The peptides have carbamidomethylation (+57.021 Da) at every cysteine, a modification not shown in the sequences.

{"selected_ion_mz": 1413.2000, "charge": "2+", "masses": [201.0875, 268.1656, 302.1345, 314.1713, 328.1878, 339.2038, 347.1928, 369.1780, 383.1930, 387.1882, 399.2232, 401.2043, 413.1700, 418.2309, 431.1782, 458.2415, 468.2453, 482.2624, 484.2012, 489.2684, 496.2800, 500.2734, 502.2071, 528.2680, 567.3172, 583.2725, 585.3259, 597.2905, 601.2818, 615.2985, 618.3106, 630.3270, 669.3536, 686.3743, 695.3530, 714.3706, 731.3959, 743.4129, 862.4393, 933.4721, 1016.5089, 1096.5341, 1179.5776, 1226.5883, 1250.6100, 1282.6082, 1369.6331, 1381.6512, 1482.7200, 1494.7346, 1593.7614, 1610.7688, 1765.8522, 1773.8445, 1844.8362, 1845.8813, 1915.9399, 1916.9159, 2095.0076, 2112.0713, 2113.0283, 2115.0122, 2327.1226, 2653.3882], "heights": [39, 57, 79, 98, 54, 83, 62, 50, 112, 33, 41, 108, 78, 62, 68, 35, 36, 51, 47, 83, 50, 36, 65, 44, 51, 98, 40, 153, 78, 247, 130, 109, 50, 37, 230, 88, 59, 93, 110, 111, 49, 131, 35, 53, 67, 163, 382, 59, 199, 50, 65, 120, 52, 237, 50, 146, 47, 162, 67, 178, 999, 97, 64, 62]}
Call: IAESVDVPVAAYQISGEYAMIEAAAEK
Conf.: 0.99
Modified residues: none; Theoretical neutral mass: 2824.3841 Da; Share of listed intensity explained: 52%; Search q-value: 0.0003; Protein match: Delta-aminolevulinic acid dehydratase (hemB, A0ABY3Z387); Precursor neutral mass: 2824.385 Da
Assignments: {"201.0875": "int. AE", "268.1656": "int. PVA", "302.1345": "int. SVD", "314.1713": "b3", "339.2038": "int. PVAA", "347.1928": "y3", "383.1930": "b4-H2O", "387.1882": "int. AESV", "401.2043": "b4", "418.2309": "y4", "431.1782": "int. ESVD", "482.2624": "b5-H2O", "489.2684": "y5", "500.2734": "b5", "597.2905": "b6-H2O", "601.2818": "y6-NH3", "615.2985": "b6", "618.3106": "y6", "630.3270": "int. PVAAYQ", "686.3743": "a7", "714.3706": "b7", "731.3959": "y7", "862.4393": "y8", "933.4721": "y9", "1096.5341": "y10", "1282.6082": "y12", "1369.6331": "y13", "1482.7200": "y14", "1593.7614": "y15-NH3", "1610.7688": "y15", "1773.8445": "y16", "1915.9399": "y18", "2095.0076": "b20"}

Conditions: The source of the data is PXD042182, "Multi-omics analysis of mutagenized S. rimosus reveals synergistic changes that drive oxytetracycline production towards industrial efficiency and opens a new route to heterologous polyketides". Sample species: Streptomyces rimosus subsp. rimosus. Sample details: material: cells. The proteins underwent trypsin digestion. The spectra were recorded on Q Exactive HF. Where isotope peaks gave a fragment's charge, it was converted to its singly charged m/z.